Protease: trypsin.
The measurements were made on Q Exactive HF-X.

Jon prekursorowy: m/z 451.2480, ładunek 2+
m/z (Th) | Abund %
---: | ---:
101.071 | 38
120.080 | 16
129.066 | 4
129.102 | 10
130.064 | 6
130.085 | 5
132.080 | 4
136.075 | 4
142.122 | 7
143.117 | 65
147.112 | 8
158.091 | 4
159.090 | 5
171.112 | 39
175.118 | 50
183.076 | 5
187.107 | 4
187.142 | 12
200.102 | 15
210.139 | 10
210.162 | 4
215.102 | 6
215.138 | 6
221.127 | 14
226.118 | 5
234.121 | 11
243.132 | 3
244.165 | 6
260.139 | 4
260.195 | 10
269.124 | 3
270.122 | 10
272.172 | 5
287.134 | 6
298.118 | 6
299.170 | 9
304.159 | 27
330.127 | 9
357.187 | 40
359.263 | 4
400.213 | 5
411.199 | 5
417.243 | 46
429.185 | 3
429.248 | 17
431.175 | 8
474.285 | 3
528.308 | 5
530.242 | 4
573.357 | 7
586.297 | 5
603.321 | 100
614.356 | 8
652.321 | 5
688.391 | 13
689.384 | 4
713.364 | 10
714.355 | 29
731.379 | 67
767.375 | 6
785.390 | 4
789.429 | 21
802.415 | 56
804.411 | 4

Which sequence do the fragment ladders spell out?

The 2+ precursor at m/z 451.2480 corresponds to a neutral mass of 900.481 Da.

y-ion ladder, read starting at the C-terminus, from H2O plus a proton (19.018):
y1 175.118: +156.100 = R
y2 304.159: +129.041 = E
y3 417.243: +113.084 = L/I
y4 603.321: +186.078 = W
y5 731.379: +128.058 = Q
y6 802.415: +71.036 = A
Difference between MH+ and the last y ion: 99.07 = V

Series: b; read from: N-terminus; start: a proton (1.007):
b2 171.112: +170.105 = a gap that fits A + V, or G + L/I (order open)
b3 299.170: +128.058 = Q

Matched peptide: VAQWLER. Calculated mass: 900.482 Da. The steps do not tell L from I, so the letters chosen there are not shown by the ladders.

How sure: almost certain
Ions assigned: 175.118 y1, 304.159 y2, 417.243 y3, 603.321 y4, 731.379 y5, 802.415 y6, 171.112 b2, 299.170 b3, 158.091 y1-NH3, 287.134 y2-NH3, 400.213 y3-NH3, 586.297 y4-NH3, 713.364 y5-H2O, 714.355 y5-NH3, 357.187 y5-H2O²⁺, 785.390 y6-NH3, 143.117 a2, 200.102 internal-AQ, 215.138 internal-LE-CO, 243.132 internal-LE, 101.071 Q immonium, 159.090 W immonium